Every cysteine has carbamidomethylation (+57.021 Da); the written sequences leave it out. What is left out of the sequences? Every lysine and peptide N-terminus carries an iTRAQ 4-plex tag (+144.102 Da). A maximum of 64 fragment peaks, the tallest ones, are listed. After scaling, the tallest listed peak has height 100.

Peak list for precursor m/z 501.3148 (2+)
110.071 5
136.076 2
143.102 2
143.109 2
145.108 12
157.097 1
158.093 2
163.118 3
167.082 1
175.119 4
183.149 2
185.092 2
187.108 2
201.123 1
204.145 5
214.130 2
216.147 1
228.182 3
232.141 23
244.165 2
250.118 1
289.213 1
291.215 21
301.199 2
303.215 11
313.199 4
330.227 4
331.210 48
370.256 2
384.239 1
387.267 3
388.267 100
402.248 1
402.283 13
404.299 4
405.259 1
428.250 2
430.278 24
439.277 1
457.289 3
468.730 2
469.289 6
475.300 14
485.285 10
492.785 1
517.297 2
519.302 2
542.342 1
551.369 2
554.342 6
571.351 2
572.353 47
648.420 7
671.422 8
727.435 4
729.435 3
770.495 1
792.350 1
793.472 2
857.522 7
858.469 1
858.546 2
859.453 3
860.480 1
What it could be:
1) TLAPSPK: 70%
Precursor neutral mass: 1000.615 Da
What each peak is:
mz,ion
388.267,y2
572.353,y4
430.278,b3
291.215,y1
475.300,y3
402.283,a3
145.108,intact tag
554.342,y4-H2O
457.289,y3-H2O
185.092,int. PS
370.256,y2-H2O
157.097,int. PS-CO
167.082,int. PS-H2O

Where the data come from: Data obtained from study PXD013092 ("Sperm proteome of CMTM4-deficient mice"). Origin (species): Mus musculus. Digestion of the proteins employed trypsin. Recorded on Q Exactive.